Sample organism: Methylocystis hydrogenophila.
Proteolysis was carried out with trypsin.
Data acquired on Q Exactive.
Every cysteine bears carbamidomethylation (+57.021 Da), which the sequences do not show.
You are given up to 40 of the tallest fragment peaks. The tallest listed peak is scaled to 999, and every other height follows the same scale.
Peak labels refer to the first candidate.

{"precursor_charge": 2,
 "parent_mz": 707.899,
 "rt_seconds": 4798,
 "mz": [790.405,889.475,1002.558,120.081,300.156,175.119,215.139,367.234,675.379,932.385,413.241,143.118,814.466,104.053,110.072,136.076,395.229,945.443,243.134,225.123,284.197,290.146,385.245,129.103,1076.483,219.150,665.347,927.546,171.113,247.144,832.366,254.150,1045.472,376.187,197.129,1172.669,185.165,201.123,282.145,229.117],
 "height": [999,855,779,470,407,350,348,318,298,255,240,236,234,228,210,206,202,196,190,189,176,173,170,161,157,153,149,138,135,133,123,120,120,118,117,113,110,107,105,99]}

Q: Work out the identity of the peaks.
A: 175.119 is y1, 675.379 is y7, 790.405 is y8, 889.475 is y9, 1002.558 is y10, 1172.669 is y12, 243.134 is b2, 300.156 is b3, 413.241 is b4, 225.123 is b2-H2O, 282.145 is b3-H2O, 395.229 is b4-H2O, 215.139 is a2, 385.245 is a4, 143.118 is LG-CO internal, 171.113 is LG internal, 284.197 is LGI internal

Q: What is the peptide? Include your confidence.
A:
1) ELGILVDGLTTGAR (99%)